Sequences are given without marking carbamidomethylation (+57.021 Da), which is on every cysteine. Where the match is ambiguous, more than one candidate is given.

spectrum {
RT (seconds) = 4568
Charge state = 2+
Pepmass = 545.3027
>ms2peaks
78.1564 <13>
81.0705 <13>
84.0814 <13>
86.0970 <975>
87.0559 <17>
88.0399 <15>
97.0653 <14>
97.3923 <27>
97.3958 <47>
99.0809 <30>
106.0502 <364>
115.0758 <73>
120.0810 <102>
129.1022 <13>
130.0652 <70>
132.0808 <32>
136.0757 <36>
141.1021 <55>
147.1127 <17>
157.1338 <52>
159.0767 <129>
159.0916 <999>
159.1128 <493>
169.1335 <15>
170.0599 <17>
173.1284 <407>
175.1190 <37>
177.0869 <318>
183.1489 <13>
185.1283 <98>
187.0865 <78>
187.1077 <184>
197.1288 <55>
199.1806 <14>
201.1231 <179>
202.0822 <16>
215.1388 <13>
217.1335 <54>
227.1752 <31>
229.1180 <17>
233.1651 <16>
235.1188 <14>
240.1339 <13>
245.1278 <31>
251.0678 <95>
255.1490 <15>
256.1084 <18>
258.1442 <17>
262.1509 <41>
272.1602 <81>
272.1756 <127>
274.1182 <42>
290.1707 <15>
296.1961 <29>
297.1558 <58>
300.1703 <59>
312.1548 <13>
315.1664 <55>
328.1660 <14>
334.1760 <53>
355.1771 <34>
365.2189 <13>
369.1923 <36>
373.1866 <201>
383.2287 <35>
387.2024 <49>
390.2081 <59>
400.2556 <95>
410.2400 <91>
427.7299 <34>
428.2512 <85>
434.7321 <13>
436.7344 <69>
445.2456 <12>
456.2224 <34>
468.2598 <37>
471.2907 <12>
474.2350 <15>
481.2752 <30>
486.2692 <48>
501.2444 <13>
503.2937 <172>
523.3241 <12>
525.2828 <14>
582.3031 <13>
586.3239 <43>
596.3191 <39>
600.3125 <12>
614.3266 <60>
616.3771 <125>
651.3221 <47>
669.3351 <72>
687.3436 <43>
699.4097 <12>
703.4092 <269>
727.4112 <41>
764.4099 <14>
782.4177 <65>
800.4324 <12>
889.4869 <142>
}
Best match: SLWSILQSR
Conf.: 0.90
Modifications: none | Theoretical neutral mass: 1088.5978 Da | Precursor mass error: -6.4 ppm | Matched intensity: 51% | Bonds covered: 7 of 8 | Organism: Porites lobata | Precursor neutral mass: 1088.591 Da
Explained peaks: 86.0970 imm L/I; 159.0916 imm W; 173.1284 a2; 175.1190 y1; 199.1806 int IL-CO; 201.1231 b2; 227.1752 int IL; 256.1084 int WS-H2O; 262.1509 y2; 272.1756 int LW-CO; 274.1182 int WS; 300.1703 int LW; 369.1923 b3-H2O; 373.1866 y3-NH3; 387.2024 b3; 390.2081 y3; 436.7344 y7-NH3²⁺; 445.2456 y7²⁺; 456.2224 b4-H2O; 474.2350 b4; 486.2692 y4-NH3; 503.2937 y4; 616.3771 y5; 703.4092 y6; 889.4869 y7

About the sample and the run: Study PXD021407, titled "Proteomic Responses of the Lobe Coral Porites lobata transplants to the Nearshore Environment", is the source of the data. Sampled organism(s): Porites lobata. Reciprocal transplant experiment with lobe coral colonies from a polluted nearshore site and a less polluted offshore site, testing whether the populations are locally adapted. Fragments of three colonies per population were back- or cross-transplanted for 30 days (4 origin-by-site treatments) and the coral host proteome was compared. Coral host S9 fraction in 6 M urea, centrifuged to remove zooxanthellae; reduced, alkylated, trypsin-digested; nanoLC C18 (5-35% acetonitrile, 90 min) on Q Exactive, top-20 DDA, triplicate injections, QC every 5th injection. Digested with trypsin. Which instrument and fragmentation? Q Exactive and HCD.